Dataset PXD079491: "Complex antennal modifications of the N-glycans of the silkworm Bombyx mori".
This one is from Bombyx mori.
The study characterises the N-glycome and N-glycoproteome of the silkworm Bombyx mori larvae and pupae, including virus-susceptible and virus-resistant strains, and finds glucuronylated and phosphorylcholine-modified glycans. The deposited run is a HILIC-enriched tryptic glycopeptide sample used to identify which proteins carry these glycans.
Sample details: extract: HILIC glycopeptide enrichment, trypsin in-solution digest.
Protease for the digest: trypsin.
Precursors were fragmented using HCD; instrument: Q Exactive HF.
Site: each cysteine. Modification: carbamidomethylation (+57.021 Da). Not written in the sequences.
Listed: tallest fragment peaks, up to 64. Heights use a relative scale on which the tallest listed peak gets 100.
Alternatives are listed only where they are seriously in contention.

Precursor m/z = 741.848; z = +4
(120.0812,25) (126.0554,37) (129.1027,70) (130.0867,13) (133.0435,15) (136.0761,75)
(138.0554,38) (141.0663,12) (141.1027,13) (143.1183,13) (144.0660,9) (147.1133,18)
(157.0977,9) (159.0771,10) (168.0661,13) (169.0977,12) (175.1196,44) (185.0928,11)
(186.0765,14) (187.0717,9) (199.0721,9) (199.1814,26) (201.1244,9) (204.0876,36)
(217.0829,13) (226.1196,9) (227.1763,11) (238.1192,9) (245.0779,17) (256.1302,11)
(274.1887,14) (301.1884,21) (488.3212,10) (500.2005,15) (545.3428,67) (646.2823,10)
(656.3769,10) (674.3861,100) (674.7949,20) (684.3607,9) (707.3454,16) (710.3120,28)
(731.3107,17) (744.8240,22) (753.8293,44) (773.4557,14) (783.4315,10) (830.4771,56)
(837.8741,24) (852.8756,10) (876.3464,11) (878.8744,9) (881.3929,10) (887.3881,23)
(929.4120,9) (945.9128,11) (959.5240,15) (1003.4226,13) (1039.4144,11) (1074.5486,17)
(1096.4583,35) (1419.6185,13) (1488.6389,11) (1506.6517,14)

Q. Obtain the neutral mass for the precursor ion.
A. That works out to 2963.363 Da: (m/z − 1.00728) × 4.

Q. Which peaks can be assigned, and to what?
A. 175.12 -> y1, 274.19 -> y2, 488.32 -> y4, 545.34 -> y5, 674.39 -> y6, 773.46 -> y7, 830.48 -> y8, 959.52 -> y9, 1074.55 -> y10, 227.18 -> b2, 646.28 -> b12²⁺, 674.79 -> b13²⁺, 1419.62 -> b14, 710.31 -> b14²⁺, 1506.65 -> b15, 753.83 -> b15²⁺, 837.87 -> b17²⁺, 881.39 -> b18²⁺, 945.91 -> b19²⁺, 1003.42 -> b20²⁺, 1096.46 -> b22²⁺, 731.31 -> b22³⁺, 656.38 -> y6-H2O, 1488.64 -> b15-H2O, 744.82 -> b15-H2O²⁺, 199.18 -> a2, 129.10 -> internal GV-CO, 141.07 -> internal AS-H2O, 141.10 -> internal PA-CO, 157.10 -> internal GV, 159.08 -> internal AS, 169.10 -> internal PA, 185.09 -> internal SP, 187.07 -> internal EG, 199.07 -> internal SE-H2O, 217.08 -> internal SE, 238.12 -> internal ASP-H2O, 245.08 -> internal DE, 256.13 -> internal ASP, 500.20 -> internal PASED

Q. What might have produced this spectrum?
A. LIAGSHHSDDEEGASPASEDEGVEGTLVR
ID confidence: very high
Other possibilities: none